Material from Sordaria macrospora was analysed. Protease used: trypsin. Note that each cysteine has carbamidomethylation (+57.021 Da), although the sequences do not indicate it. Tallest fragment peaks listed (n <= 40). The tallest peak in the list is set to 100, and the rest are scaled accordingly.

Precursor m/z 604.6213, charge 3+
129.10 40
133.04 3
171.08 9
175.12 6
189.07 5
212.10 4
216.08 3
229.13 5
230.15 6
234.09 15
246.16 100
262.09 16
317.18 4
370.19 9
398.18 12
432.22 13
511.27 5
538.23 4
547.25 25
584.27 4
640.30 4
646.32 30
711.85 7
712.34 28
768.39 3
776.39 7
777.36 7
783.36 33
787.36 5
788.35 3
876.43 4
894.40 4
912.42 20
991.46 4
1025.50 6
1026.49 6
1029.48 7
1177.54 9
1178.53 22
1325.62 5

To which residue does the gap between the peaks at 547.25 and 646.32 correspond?
Here the gap is 99.07, a match for valine (V) with its residue mass of 99.07.

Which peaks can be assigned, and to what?
133.04 [a(1)+]; 175.12 [y(1)+]; 212.10 [int. PGG]; 229.13 [y(2)-NH3+]; 230.15 [int. TK]; 234.09 [a(2)+]; 246.16 [y(2)+]; 262.09 [b(2)+]; 398.18 [int. PGGW]; 432.22 [y(4)+]; 511.27 [int. PGGWI]; 547.25 [y(5)+]; 646.32 [y(6)+]; 711.85 [y(13)++]; 783.36 [y(7)+]; 787.36 [b(7)+]; 894.40 [y(8)-H2O+]; 912.42 [y(8)+]; 1025.50 [y(9)+]; 1029.48 [b(9)+]; 1325.62 [y(12)+]

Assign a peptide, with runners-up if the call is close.
CTKPGGWIEHVDADAR - very strong, 99%